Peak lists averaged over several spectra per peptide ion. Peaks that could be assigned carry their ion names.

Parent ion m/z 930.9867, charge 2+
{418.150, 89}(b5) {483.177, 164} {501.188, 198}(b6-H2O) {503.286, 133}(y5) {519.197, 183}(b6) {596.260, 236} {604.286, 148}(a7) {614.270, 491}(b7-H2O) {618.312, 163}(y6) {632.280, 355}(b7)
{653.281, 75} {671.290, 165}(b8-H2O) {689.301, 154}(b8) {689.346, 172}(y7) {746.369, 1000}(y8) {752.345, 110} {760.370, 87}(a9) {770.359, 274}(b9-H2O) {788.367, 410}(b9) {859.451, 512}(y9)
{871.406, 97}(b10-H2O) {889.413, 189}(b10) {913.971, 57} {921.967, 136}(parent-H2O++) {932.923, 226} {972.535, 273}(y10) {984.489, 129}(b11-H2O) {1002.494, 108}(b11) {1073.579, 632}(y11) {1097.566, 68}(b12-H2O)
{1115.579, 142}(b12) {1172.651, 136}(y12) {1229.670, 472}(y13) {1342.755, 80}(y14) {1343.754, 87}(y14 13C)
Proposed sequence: GGTDSTIGVTLLGADGTGIR (99%)
PTMs: none
Formula: C77H133N23O30
Calculated monoisotopic mass: 1859.9589 Da
Bond coverage: 11 of 19

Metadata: The sample was prepared from Zea mays. Ions fragmented via CID.